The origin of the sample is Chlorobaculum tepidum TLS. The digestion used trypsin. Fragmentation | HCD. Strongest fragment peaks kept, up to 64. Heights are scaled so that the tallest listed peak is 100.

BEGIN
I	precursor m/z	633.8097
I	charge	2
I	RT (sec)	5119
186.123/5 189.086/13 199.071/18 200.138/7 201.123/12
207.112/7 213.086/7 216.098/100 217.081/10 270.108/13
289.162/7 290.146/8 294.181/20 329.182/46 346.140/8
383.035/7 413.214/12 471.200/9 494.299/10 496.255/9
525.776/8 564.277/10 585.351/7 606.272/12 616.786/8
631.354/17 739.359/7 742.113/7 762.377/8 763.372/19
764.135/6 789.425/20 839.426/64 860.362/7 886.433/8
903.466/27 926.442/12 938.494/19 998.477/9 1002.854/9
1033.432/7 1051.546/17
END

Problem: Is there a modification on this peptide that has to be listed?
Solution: No reportable modification.

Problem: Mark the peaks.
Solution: 189.086 [a2+]; 199.071 [b2-H2O+]; 217.081 [b2+]; 294.181 [y2+]; 346.140 [b3-H2O+]; 494.299 [y4+]; 525.776 [y9++]; 631.354 [y5+]; 789.425 [y7+]; 860.362 [b8+]; 886.433 [y8-NH3+]; 903.466 [y8+]

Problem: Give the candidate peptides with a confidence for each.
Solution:
1. ESFNSAHSLFK | confident, 99%

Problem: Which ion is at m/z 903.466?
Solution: The peak at m/z 903.466 is assigned to y8+, which represents the last 8 residues (NSAHSLFK), charge 1+.

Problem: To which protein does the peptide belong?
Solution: Type I restriction enzyme endonuclease subunit (hsdR, Q8KBB1), residues 222 to 232.

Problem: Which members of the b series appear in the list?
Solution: b2 and b8.